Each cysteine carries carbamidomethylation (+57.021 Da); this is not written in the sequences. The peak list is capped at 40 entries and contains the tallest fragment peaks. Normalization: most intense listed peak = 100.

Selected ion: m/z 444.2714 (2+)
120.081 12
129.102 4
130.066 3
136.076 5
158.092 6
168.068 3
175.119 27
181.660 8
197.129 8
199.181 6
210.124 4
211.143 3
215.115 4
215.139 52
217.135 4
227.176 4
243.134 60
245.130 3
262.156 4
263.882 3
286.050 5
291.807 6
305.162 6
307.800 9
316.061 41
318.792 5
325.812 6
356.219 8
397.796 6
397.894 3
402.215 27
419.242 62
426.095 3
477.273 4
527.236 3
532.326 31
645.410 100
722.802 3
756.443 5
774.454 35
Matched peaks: 120.081 (imm F), 158.092 (y(1)-NH3), 175.119 (y(1)), 199.181 (int LL-CO), 211.143 (int LP), 215.139 (a(2)), 217.135 (int PF-CO), 227.176 (int LL), 243.134 (b(2)), 245.130 (int PF), 305.162 (y(2)-NH3), 356.219 (b(3)), 402.215 (y(3)-NH3), 419.242 (y(3)), 532.326 (y(4)), 645.410 (y(5)), 756.443 (y(6)-H2O), 774.454 (y(6))
Best candidate: LELLPFR (secure)
PTMs: none; Monoisotopic mass: 886.5276 Da; Explained intensity: 77%; Backbone bonds with an ion: 5 of 6; From protein: Mycocerosic acid synthase-like polyketide synthase (pks5, O53901); Residues: 1667-1673; Taxon: Mycobacterium tuberculosis; Stretches of unproven order: P5-F6

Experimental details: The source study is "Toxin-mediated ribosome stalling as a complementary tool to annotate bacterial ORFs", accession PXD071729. Sample source (organism): Mycobacterium tuberculosis H37Rv. The protease here was trypsin. Acquisition instrument: Orbitrap Eclipse.